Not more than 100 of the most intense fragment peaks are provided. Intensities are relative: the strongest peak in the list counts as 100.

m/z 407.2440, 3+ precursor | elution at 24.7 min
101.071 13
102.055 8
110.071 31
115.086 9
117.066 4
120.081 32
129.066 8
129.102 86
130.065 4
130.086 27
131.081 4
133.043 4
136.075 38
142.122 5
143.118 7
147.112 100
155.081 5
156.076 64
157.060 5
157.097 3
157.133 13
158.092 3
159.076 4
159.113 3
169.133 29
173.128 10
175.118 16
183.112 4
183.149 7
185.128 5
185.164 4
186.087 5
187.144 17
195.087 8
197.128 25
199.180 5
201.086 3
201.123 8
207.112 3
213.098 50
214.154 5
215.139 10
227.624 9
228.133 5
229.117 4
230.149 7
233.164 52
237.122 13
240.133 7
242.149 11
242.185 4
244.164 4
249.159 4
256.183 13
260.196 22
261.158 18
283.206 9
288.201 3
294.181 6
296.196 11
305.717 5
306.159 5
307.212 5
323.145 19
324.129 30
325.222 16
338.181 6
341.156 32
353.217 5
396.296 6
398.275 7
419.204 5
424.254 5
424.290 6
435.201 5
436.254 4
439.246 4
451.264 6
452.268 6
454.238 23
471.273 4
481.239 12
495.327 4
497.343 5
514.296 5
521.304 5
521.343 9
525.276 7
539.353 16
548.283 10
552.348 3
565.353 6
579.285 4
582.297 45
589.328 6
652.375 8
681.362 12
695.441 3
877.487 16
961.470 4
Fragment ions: 101.071 [Q immonium]; 110.071 [H immonium]; 156.076 [y1]; 187.144 [a2]; 195.087 [y2-H2O]; 197.128 [b2-H2O]; 213.098 [y2]; 215.139 [b2]; 227.624 [y4++]; 228.133 [internal VGA]; 242.149 [internal GAI]; 296.196 [internal PVV]; 323.145 [y3-H2O]; 324.129 [y3-NH3]; 325.222 [b3-H2O]; 341.156 [y3]; 353.217 [internal PVVG]; 424.254 [internal PVVGA]; 424.290 [internal KPVV]; 439.246 [y9++]; 454.238 [y4]; 521.343 [b5-H2O]; 525.276 [y5]; 539.353 [b5]; 582.297 [y6]; 681.362 [y7]; 695.441 [b7]; 877.487 [y9]
Likeliest peptide: LTKPVVGAIQGH
Certainty: 99%
Modified residues: none; Elemental formula: C55H94N16O15; Precursor error: +1.4 ppm; Matched intensity: 39%; Bond coverage: 9 of 11; Source protein: Uncharacterized protein LOC116295133 (LOC116295133, A0A6P8I1G1); Position in protein: 123-134; Observed mass: 1218.710 Da; Termini: one end was not made by the enzyme

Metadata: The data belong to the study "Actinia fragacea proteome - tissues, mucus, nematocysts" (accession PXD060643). Origin (species): Actinia fragacea. Conditions of this sample: material: nematocysts; extract: SDT buffer protein extract, trypsin digest. The protease used was trypsin. The instrument in this experiment was Q Exactive HF.